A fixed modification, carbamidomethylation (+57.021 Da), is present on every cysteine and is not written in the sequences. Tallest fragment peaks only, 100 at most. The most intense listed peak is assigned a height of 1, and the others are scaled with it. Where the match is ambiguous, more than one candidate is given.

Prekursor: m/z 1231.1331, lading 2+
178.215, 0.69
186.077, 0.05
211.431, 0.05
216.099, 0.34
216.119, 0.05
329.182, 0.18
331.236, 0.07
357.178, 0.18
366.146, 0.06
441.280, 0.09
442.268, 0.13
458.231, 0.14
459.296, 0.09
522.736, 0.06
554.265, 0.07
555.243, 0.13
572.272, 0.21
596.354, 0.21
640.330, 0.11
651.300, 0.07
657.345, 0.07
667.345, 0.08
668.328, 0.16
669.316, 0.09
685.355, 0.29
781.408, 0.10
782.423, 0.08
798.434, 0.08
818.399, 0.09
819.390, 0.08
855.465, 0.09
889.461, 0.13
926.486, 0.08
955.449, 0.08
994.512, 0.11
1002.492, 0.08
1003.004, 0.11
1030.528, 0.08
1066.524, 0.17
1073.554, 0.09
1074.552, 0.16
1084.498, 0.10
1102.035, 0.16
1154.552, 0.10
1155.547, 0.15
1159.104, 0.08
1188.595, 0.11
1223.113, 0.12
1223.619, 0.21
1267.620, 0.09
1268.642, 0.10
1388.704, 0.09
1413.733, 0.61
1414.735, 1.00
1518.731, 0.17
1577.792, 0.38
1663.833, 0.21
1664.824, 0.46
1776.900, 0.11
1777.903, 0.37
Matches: unknown

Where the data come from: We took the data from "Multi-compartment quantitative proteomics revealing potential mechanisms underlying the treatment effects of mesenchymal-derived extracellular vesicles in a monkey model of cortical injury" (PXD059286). The biological material was derived from Macaca mulatta. Proteins were cut into peptides with trypsin. Fragmentation: HCD; instrument: Orbitrap Fusion Lumos.